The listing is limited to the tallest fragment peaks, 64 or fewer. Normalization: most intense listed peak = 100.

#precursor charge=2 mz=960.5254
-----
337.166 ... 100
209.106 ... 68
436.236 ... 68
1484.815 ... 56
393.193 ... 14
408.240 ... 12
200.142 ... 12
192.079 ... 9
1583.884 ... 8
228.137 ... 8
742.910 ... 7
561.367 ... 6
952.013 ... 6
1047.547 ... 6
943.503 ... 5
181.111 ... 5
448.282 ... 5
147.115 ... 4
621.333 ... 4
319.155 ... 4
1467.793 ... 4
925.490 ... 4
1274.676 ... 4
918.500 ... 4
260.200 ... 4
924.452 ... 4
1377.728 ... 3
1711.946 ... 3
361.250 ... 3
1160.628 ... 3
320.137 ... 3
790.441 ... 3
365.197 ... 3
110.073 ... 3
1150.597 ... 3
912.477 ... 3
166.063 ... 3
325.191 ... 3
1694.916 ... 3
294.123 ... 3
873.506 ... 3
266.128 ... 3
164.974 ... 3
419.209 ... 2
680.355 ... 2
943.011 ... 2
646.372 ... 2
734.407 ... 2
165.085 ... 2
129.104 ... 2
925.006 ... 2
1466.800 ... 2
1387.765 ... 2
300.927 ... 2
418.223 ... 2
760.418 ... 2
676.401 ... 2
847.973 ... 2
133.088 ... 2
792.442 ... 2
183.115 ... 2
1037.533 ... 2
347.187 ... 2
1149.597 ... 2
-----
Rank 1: AHQVPLNLEQNDLSTLK [99%]
Mods: none; Elemental formula: C83H138N24O28; Mass error: +13.0 ppm; Bond coverage: 16 of 16; Protein's organism: Leuconostoc gelidum; Measured neutral mass: 1919.036 Da; Residues whose order the peaks leave open: none
Explained peaks:
110.073	immonium H
129.104	y1-H2O
147.115	y1
181.111	a2
200.142	QV-CO internal
209.106	b2
228.137	QV internal
260.200	y2
266.128	HQ internal
319.155	b3-H2O
320.137	b3-NH3
325.191	QVP internal
337.166	b3
361.250	y3
365.197	HQV internal
408.240	a4
418.223	b4-H2O
419.209	b4-NH3
436.236	b4
448.282	y4
561.367	y5
646.372	b6
676.401	y6
742.910	y13++
760.418	b7
790.441	y7
792.442	y14++
873.506	b8
918.500	y8
925.006	y16++
952.013	precursor-NH3++
1047.547	y9
1160.628	y10
1274.676	y11
1387.765	y12
1466.800	y13-H2O
1467.793	y13-NH3
1484.815	y13
1583.884	y14
1694.916	y15-NH3
1711.946	y15

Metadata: Sample conditions: material: bacterial cells; medium: meat simulation medium; time: exponential growth phase. Proteins were digested with trypsin. Fragmentation was carried out by HCD, with Q Exactive HF-X as the instrument.